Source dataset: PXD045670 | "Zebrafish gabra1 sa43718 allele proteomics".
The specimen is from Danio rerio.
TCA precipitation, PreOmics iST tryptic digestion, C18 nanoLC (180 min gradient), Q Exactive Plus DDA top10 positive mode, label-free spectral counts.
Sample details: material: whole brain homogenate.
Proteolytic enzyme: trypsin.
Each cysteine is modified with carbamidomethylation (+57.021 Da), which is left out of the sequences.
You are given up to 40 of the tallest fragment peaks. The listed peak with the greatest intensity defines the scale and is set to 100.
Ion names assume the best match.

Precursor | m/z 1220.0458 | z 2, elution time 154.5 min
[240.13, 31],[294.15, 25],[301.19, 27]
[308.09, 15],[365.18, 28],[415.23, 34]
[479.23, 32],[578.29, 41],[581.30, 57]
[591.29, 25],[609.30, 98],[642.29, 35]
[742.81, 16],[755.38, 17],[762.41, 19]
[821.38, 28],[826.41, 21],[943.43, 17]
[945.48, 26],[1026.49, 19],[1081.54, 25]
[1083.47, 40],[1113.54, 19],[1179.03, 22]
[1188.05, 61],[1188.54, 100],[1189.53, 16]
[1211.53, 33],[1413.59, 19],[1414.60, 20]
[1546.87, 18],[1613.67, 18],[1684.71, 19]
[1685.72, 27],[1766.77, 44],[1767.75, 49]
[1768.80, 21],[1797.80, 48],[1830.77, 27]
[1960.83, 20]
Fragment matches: 294.15 = y2, 365.18 = y3, 479.23 = y4, 642.29 = y5, 755.38 = y6, 826.41 = y7, 1026.49 = y9, 1830.77 = y17, 609.30 = b6, 821.38 = b8, 1083.47 = b10, 1211.53 = b12, 1413.59 = b14, 742.81 = b15(2+), 1613.67 = b16, 1684.71 = b17, 1797.80 = b18, 1960.83 = b19, 301.19 = y3-64, 415.23 = y4-64, 578.29 = y5-64, 762.41 = y7-64, 1766.77 = y17-64, 240.13 = b3-18, 591.29 = b6-18, 581.30 = a6, 1188.05 = precursor-64(2+), 1685.72 = b17 iso1
Possible identities:
1. GTVVDHPDFDAGSDAEALYNAM[+15.9949]K (confidence 0.99)
Calculated monoisotopic mass: 2438.0696 Da
Mass error: +3.0 ppm
Explained intensity: 72%
Protein's organism: Danio rerio
Stretches of unproven order: G1-H6, P7-D8, F9-D10, A11-G12, S13-D14, M22-K23